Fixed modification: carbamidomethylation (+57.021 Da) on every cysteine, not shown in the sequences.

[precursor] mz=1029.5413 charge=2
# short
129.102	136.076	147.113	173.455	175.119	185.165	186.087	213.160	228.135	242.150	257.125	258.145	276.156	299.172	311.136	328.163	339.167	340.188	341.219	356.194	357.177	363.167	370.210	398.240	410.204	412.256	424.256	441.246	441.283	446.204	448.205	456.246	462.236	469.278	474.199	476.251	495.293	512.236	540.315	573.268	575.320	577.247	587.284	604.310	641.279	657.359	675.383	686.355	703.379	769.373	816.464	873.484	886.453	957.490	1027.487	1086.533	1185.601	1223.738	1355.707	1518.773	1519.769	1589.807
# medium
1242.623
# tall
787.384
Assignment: VLQGAAYLGVEAVPIEGDEK
ID confidence: near certain, 99%
PTMs: none
Explained intensity: 80%
Cleavages seen: 16 of 19
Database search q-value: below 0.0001
Observed mass: 2057.068 Da
Residues the ladder does not order: V1-L2, P14-I15, G17-D18
Ion assignments: 129.102 = y1-18; 136.076 = imm Y; 147.113 = y1; 185.165 = a2; 186.087 = int(QG); 213.160 = b2; 242.150 = int(LQ); 257.125 = int(QGA); 258.145 = y2-18; 276.156 = y2; 299.172 = int(LQG); 328.163 = int(QGAA); 340.188 = int(PIE); 341.219 = b3; 357.177 = int(GVEA); 363.167 = int(GAAY); 370.210 = int(LQGA); 398.240 = b4; 441.283 = a5; 448.205 = y4; 469.278 = b5; 512.236 = int(PIEGD); 540.315 = b6; 577.247 = y5; 641.279 = int(PIEGDE); 675.383 = a7; 686.355 = b7-17; 703.379 = b7; 769.373 = y7-18; 787.384 = y7; 816.464 = b8; 873.484 = b9; 886.453 = y8; 957.490 = y9; 1086.533 = y10; 1185.601 = y11; 1242.623 = y12; 1355.707 = y13; 1518.773 = y14; 1519.769 = y14 iso1; 1589.807 = y15

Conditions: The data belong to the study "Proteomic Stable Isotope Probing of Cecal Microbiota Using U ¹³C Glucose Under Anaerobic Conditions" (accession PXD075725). Experimental condition: organism: mouse cecal microbiota; treatment: 100% U-13C glucose labelling; medium: deoxygenated M9 medium with 0.3 g/L sodium thioglycolate; setting: anaerobic incubation. Digestion: trypsin. Fragmentation by HCD; spectra measured on Orbitrap Fusion Lumos.